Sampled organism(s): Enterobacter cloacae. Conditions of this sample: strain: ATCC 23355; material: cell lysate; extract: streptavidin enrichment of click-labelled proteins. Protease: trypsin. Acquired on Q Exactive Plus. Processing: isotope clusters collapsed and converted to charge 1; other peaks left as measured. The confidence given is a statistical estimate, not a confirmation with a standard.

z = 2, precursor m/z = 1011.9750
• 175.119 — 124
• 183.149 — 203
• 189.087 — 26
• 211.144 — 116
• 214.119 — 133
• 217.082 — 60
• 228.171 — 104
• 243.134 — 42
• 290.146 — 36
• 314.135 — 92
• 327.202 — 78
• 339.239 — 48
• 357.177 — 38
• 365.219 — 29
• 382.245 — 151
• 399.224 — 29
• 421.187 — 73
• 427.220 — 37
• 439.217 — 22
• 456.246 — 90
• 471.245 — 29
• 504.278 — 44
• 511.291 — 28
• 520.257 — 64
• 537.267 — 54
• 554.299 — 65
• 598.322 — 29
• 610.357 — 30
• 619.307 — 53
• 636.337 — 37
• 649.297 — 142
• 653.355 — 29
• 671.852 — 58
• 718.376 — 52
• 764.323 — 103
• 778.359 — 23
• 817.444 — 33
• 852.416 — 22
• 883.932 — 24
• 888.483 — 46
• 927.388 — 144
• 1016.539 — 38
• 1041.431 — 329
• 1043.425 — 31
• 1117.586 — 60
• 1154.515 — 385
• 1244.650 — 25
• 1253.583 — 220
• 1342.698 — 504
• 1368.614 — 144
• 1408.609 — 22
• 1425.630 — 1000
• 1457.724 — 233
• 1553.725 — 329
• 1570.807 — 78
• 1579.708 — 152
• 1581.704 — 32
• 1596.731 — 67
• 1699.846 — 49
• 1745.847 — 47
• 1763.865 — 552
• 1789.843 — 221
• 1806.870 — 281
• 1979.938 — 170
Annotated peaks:
m/z 175.119: y1
m/z 183.149: internal PI-CO
m/z 189.087: a2
m/z 211.144: internal PI
m/z 217.082: b2
m/z 290.146: y2
m/z 314.135: b3
m/z 327.202: internal VLN
m/z 382.245: internal PIK[Carbamyl]
m/z 399.224: a4
m/z 421.187: y3
m/z 427.220: b4
m/z 511.291: internal EPIK[Carbamyl]
m/z 520.257: y4
m/z 598.322: b5
m/z 649.297: y5
m/z 764.323: y6
m/z 852.416: b8-NH3
m/z 927.388: y7
m/z 1041.431: y8
m/z 1154.515: y9
m/z 1253.583: y10
m/z 1368.614: y11
m/z 1408.609: y12-NH3
m/z 1425.630: y12
m/z 1579.708: y13-NH3
m/z 1596.731: y13
m/z 1789.843: y15-NH3
m/z 1806.870: y15
Shortlist:
#1 SEPIK[Carbamyl]GDVLNYDEVMDR (confidence 90%)
PTMs: carbamylation on K5 | Elemental formula: C85H135N23O32S | Cleavages seen: 15 of 16 | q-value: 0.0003 | Stretches of unproven order: S1-E2